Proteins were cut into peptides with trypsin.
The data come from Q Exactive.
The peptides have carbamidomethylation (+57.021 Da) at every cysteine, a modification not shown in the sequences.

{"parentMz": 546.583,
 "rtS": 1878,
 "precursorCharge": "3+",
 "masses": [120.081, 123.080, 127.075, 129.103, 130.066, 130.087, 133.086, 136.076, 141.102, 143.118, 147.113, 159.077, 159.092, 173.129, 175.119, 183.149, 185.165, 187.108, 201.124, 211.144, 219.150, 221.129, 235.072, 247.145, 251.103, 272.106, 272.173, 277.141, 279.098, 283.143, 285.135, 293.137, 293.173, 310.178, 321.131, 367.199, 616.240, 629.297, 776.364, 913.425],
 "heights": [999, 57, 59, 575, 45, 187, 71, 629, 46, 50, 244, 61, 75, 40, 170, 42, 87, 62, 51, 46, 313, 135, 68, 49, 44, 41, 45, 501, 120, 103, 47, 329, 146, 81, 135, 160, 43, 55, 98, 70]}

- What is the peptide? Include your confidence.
  VFYDAEHFFDGYK
Posterior probability: 0.99

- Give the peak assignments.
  [(147.113, "y1"), (310.178, "y2"), (367.199, "y3"), (629.297, "y5"), (776.364, "y6"), (913.425, "y7"), (247.145, "b2"), (129.103, "y1-H2O"), (130.087, "y1-NH3"), (219.150, "a2"), (251.103, "internal YD-CO"), (279.098, "internal YD"), (285.135, "internal HF"), (120.081, "imm(F)"), (136.076, "imm(Y)")]